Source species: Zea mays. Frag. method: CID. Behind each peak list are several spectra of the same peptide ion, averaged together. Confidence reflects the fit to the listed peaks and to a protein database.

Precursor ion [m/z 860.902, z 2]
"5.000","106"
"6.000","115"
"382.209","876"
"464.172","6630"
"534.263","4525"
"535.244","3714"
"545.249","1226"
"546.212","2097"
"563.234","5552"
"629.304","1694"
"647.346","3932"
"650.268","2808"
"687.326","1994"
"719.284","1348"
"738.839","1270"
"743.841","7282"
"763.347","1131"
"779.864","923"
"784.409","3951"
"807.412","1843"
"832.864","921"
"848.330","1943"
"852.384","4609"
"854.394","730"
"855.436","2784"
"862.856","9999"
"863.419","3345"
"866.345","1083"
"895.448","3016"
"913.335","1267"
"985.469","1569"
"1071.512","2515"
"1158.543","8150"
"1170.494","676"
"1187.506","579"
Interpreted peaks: 464.17 -> b4+ | 534.26 -> y4+ | 535.24 -> a5+ | 546.21 -> b5-NH3+ | 563.23 -> b5+ | 629.30 -> y11++ | 647.35 -> y5+ | 650.27 -> b6+ | 719.28 -> b7-H2O+ | 743.84 -> y13++ | 784.41 -> y6+ | 848.33 -> b8-H2O+ | 852.38 -> precursor-NH3++ | 855.44 -> y7+ | 866.35 -> b8+ | 1071.51 -> y9+ | 1158.54 -> y10+ | 1170.49 -> b11-NH3+ | 1187.51 -> b11+
Likeliest peptide: YANDVSSEAHIEVMR, 0.99
PTMs: none; Monoisotopic mass: 1719.7886 Da; Share of listed intensity explained: 68%